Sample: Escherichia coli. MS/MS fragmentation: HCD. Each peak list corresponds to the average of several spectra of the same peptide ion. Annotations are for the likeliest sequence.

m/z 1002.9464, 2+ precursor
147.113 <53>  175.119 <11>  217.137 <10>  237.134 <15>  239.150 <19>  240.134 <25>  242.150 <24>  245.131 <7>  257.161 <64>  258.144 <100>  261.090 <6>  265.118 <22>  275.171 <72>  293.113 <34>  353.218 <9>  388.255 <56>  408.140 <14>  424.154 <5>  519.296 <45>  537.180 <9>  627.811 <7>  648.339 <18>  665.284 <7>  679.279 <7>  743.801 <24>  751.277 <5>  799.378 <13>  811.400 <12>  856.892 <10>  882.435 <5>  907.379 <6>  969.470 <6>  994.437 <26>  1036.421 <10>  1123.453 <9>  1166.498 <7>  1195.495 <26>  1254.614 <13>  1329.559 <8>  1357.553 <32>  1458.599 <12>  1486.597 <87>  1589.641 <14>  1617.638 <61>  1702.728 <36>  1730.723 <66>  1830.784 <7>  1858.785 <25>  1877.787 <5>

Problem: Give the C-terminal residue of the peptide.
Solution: Lysine, K.

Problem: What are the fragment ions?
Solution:
147.113 y1
275.171 y2
388.255 y3
519.296 y4
648.339 y5
811.400 y6
882.435 y7
969.470 y8
1254.614 y10
627.811 y10++
799.378 y13++
856.892 y14++
293.113 b2
408.140 b3
537.180 b4
751.277 b6
907.379 b7
1036.421 b8
1123.453 b9
1357.553 b11
679.279 b11++
1486.597 b12
743.801 b12++
1617.638 b13
1730.723 b14
1858.785 b15
257.161 y2-H2O
258.144 y2-NH3
265.118 a2
1329.559 a11
1458.599 a12
1589.641 a13
1702.728 a14
1830.784 a15
994.437 prec-NH3++
217.137 int(ML-CO)
242.150 int(LQ)
245.131 int(ML)
261.090 int(EM)
424.154 int(YEM)

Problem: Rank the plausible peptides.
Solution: YEDEVDRESAYEMLQK
Posterior probability: 99%
Alternative assignments: none in contention

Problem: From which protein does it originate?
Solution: Uncharacterized protein YjgR (yjgR, P39342), residues 408 to 423.

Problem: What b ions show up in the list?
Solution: b2, b3, b4, b6, b7, b8, b9, b11, b12, b13, b14 and b15.

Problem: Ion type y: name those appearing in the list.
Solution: y1, y2, y3, y4, y5, y6, y7, y8, y10, y13 and y14.

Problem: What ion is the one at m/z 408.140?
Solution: The signal at m/z 408.140 corresponds to b3, namely the first 3 residues (YED), charge 1+.